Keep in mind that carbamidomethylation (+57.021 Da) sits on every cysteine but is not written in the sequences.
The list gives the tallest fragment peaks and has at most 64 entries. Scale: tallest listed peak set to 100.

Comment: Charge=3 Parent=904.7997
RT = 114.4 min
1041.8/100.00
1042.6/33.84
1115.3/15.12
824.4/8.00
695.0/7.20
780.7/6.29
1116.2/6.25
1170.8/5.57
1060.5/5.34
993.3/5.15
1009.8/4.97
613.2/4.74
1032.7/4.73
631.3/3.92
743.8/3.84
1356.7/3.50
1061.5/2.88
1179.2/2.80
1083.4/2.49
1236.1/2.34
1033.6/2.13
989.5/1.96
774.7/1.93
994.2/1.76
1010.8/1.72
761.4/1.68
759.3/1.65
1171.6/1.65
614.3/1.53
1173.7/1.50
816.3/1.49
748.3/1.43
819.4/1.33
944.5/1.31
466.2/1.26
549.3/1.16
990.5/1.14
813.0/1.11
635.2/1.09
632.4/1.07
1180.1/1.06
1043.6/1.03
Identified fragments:
993.3 y19++
1041.8 y20++
695.0 y20+++
1115.3 y21++
743.8 y21+++
1179.2 y22++
824.4 y23+++
631.3 b5
1356.7 y12-NH3
613.2 b5-H2O
614.3 b5-H2O isotope
632.4 b5 isotope
Putative peptide: EIIQM[Oxidation]PPGTVEAGQVIHTM[Oxidation]GFPLSK
Conf.: 90%
PTMs: oxidation on M5 and oxidation on M19
Backbone bonds with an ion: 5 of 24
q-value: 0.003
Measured neutral mass: 2711.377 Da
Order taken from the database: E1-I2, P7-K25

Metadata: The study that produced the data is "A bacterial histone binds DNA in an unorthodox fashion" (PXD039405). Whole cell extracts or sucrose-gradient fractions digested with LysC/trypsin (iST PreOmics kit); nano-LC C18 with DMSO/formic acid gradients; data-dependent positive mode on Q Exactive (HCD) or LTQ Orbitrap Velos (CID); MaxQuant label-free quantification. Sample details: organism: Bdellovibrio bacteriovorus; material: cells; extract: sucrose gradient top fraction (soluble cytosolic proteins); method: LTQ Orbitrap Velos, CID, 120 min stepped gradient. Protein cleavage by trypsin. Fragmentation technique: CID. Fragment m/z values are accurate only to about 0.5.